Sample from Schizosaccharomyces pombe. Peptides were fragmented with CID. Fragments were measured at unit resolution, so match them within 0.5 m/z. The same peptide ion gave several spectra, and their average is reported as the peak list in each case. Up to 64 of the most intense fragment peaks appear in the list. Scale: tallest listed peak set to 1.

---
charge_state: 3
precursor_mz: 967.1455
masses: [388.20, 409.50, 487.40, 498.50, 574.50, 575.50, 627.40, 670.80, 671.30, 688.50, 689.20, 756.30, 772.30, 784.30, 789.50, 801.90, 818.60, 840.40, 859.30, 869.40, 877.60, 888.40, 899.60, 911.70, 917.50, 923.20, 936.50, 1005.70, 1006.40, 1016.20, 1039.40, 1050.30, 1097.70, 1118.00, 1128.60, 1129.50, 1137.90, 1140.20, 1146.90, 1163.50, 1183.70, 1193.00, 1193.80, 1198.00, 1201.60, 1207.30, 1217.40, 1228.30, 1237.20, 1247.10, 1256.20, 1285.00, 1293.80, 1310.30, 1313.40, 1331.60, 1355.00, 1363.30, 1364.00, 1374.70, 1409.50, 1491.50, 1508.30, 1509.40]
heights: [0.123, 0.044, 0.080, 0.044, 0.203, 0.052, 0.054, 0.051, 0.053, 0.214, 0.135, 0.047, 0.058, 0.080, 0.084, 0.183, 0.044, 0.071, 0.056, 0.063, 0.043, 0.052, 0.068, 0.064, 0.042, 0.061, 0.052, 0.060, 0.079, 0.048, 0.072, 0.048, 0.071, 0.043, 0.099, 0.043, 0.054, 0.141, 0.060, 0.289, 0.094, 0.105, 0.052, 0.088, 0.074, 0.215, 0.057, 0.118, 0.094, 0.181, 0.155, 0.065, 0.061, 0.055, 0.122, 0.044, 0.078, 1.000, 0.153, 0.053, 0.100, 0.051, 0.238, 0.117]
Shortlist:
1) NAQLAQYNFIFVVGAEEESTNSVNVR, probability 0.99
Modifications: none | Molecular formula: C127H195N35O43 | Share of listed intensity explained: 47% | Bonds covered: 9 of 25 | Protein match: Threonine--tRNA ligase, cytoplasmic (ths1, P87144) | Residues the ladder does not order: N1-L4, Y7-E17, E18-T20, N24-V25
Assignments:
y3 388.20
y4 487.40
y5 574.50
y6 688.50
y9 1005.70
y20++ 1137.90
y21++ 1201.60
y22++ 1237.20
b5 498.50
b22++ 1207.30
b25++ 1363.30
y13-NH3 1374.70
y20-H2O++ 1128.60
y22-H2O++ 1228.30
b20-H2O++ 1097.70
b22-H2O++ 1198.00
y7 or b7 789.50
b10 or b21++ 1163.50
y21-H2O++ or y21-NH3++ 1193.00
y5 M+1 575.50